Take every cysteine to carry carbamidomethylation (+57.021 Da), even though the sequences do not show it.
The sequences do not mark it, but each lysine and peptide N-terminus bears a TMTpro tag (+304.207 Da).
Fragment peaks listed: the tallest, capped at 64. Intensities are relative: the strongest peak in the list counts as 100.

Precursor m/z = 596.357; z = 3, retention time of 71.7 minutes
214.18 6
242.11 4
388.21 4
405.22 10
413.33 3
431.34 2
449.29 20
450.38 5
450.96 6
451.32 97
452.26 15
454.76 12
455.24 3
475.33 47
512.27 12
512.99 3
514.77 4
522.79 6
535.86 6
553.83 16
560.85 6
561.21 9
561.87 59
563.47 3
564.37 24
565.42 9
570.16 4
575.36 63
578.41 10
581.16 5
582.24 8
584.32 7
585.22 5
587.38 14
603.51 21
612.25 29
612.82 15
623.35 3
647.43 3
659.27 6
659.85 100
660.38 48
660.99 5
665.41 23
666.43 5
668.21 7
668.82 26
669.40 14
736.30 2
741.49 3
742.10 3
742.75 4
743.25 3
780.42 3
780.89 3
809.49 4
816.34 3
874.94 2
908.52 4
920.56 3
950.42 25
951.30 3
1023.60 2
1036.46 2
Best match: YQAAAVDVTLK
Posterior probability: 0.99
Stretches of unproven order: Q2-A3
Identified fragments:
mz,ion
451.32,y(1)
564.37,y(2)
665.41,y(3)
561.21,y(8) 2+
660.38,y(10) 2+
809.49,b(5)
405.22,b(5) 2+
908.52,b(6)
454.76,b(6) 2+
1023.60,b(7)
512.27,b(7) 2+
561.87,b(8) 2+
612.25,b(9) 2+
668.82,b(10) 2+
647.43,y(3)-H2O
587.38,y(9)-H2O 2+
578.41,b(2)-H2O
603.51,b(9)-H2O 2+
659.85,b(10)-H2O 2+
452.26,y(1) 13C
565.42,y(2) 13C
666.43,y(3) 13C

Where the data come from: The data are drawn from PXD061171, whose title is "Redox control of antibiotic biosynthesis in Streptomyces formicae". Taxon: Streptomyces formicae. Experimental condition: material: whole-cell biomass; medium: SFM agar; time: 5 days growth. Proteolysis: trypsin. Peptides were fragmented with CID and the spectra were recorded on Orbitrap Eclipse. Low-resolution MS/MS; allow 0.5 m/z on fragment masses.